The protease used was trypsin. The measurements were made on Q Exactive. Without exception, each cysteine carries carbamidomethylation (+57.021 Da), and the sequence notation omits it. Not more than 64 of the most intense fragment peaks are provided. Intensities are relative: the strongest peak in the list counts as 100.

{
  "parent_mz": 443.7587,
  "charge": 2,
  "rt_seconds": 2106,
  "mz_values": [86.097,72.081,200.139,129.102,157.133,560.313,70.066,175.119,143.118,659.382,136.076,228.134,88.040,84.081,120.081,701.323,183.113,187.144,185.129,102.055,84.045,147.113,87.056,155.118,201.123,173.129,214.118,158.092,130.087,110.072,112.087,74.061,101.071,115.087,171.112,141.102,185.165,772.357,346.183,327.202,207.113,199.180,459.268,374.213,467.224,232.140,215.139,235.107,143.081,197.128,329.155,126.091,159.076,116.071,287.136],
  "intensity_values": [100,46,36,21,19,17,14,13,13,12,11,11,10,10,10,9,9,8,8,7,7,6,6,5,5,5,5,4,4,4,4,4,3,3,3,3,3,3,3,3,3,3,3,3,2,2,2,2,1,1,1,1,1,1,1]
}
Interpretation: NLVTLNGR, 0.99
Modified residues: none; Bond coverage: 6 of 7; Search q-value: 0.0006; Measured neutral mass: 885.503 Da; Order not fixed by the main ion series: N1-L2
Matched peaks: immonium V 72.081, immonium T 74.061, immonium L/I 86.097, a1+ 87.056, immonium R-NH3 112.087, y1-NH3+ 158.092, int(VT-CO) 173.129, y1+ 175.119, int(VT-H2O) 183.113, int(TL-CO) 187.144, int(TL-H2O) 197.128, a2+ 200.139, int(VT) 201.123, int(TL) 215.139, b2+ 228.134, y2+ 232.140, b3+ 327.202, y3-NH3+ 329.155, y3+ 346.183, y4+ 459.268, y5+ 560.313, y6+ 659.382